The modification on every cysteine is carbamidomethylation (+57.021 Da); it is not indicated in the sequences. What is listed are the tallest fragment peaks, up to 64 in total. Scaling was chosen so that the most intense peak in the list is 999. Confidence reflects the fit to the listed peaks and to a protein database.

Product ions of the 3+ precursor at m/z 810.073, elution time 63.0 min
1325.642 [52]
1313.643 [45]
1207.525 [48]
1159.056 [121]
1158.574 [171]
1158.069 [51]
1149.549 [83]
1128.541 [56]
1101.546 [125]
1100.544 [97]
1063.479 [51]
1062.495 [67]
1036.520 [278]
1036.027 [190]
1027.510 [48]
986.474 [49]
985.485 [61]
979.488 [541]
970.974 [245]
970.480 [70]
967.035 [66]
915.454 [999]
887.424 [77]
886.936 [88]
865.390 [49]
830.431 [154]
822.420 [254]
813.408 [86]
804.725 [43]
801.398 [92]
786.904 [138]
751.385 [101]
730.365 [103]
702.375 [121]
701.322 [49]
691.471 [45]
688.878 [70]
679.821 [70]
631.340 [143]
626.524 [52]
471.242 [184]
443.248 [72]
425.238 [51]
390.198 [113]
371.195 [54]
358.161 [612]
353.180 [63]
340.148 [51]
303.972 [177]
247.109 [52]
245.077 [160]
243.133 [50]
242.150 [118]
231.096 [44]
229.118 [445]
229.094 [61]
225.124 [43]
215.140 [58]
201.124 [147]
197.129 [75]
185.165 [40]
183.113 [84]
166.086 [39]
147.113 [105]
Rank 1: LDELQGEAASREDAIQALQNEK (confident)
Calculated monoisotopic mass: 2427.1878 Da
Share of listed intensity explained: 73%
Bonds covered: 14 of 21
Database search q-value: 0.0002
Source protein: Golgin A3 (GOLGA3, A0AAA9SFD3)
Residues: 743-764
Neutral mass: 2427.197 Da
Interpreted peaks: [(147.113, "y_1+"), (201.124, "a_2+"), (215.140, "internal EL-CO"), (225.124, "internal EL-H2O"), (229.118, "b_2+"), (242.150, "internal LQ"), (243.133, "internal EL"), (245.077, "internal DE"), (340.148, "b_3-H2O+"), (353.180, "internal ELQ-H2O"), (358.161, "b_3+"), (371.195, "internal ELQ"), (390.198, "y_3+"), (443.248, "a_4+"), (471.242, "b_4+"), (631.340, "y_5+"), (702.375, "y_6+"), (751.385, "y_13++"), (786.904, "y_14++"), (813.408, "y_7-NH3+"), (822.420, "y_15++"), (830.431, "y_7+"), (886.936, "y_16++"), (915.454, "y_17++"), (970.480, "y_18-H2O++"), (970.974, "y_18-NH3++"), (979.488, "y_18++"), (1027.510, "y_19-NH3++"), (1036.027, "y_19++"), (1036.520, "y_19++ isotope"), (1100.544, "y_20++"), (1149.549, "y_21-NH3++"), (1158.069, "y_21++")]

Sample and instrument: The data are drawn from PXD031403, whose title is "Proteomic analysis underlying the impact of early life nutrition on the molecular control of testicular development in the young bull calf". Material from Bos taurus was analysed. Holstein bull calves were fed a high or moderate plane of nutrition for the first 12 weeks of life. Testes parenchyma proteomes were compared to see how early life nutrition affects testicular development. The sample: material: testes parenchyma. Digestion of the proteins employed trypsin. Data were collected with HCD fragmentation on Q Exactive.